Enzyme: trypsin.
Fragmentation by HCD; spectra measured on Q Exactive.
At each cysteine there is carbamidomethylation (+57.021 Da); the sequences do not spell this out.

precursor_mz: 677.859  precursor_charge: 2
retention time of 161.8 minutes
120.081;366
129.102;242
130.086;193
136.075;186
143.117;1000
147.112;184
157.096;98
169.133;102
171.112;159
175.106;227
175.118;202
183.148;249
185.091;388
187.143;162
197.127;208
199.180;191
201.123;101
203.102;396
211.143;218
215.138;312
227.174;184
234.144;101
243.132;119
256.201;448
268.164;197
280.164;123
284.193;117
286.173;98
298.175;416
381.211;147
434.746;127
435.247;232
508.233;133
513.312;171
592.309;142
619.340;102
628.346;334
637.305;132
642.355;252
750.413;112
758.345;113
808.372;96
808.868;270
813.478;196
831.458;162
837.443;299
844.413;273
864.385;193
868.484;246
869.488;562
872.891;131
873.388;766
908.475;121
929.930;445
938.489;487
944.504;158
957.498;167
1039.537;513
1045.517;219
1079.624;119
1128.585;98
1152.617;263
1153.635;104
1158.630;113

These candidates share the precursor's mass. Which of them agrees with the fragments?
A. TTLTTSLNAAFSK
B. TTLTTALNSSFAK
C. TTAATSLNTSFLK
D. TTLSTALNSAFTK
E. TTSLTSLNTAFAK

A; TTLTTSLNAAFSK. Matched b and y ions per candidate: 9 for A, 6 for B, 3 for C, 4 for D and 3 for E.

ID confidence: highly likely
Ion assignments: imm. F at 120.081 | y1-H2O at 129.102 | y1-NH3 at 130.086 | y1 at 147.112 | a2 at 175.106 | b2-H2O at 185.091 | b2 at 203.102 | y2 at 234.144 | b3-H2O at 298.175 | y3 at 381.211 | y7 at 750.413 | y8 at 837.443 | y9 at 938.489 | y10 at 1039.537 | y11 at 1152.617